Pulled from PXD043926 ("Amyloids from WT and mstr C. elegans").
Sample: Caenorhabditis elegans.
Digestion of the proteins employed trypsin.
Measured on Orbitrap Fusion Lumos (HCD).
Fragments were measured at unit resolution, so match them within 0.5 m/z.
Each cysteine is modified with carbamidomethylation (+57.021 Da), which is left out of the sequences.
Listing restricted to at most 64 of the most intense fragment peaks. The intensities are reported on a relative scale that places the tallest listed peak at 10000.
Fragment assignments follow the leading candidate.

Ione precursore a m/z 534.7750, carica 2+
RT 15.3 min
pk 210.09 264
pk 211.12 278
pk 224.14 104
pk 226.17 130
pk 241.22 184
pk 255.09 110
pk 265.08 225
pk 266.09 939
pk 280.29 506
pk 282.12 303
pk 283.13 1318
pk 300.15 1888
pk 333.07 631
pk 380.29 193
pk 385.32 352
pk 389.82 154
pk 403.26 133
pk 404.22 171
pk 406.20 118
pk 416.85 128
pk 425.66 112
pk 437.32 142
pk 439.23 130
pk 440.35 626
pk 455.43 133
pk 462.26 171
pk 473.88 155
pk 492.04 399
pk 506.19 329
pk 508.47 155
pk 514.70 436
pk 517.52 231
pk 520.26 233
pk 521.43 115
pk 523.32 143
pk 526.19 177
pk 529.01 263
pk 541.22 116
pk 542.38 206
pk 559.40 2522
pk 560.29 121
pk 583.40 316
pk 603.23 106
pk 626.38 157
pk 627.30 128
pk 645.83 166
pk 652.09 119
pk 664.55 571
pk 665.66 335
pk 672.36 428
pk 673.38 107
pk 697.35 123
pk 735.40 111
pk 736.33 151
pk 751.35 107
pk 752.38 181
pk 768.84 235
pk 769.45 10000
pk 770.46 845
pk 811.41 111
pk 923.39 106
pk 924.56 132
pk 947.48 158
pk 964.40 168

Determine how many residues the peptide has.
10 residues.

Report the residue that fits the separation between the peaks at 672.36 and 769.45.
Here the gap is 97.09, a match for proline (P) with its residue mass of 97.05.

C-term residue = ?
It is arginine (R).

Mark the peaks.
y3 +ASR at 333.07, y5 +PE at 559.40, y5++ at 280.29, y6 +L at 672.36, y7 +P at 769.45, y7++ at 385.32, b3 +NGQ at 300.15, y5-NH3 at 542.38, y8-H2O++ at 440.35, b3-H2O at 282.12, b3-NH3 at 283.13, y5 iso1 at 560.29, y6 iso1 at 673.38, y7 iso1 at 770.46

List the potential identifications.
NGQPLPEASR [firm]

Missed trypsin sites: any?
None present.

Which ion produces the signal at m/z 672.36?
The m/z 672.36 peak is y6, meaning the last 6 residues (LPEASR), charge 1+.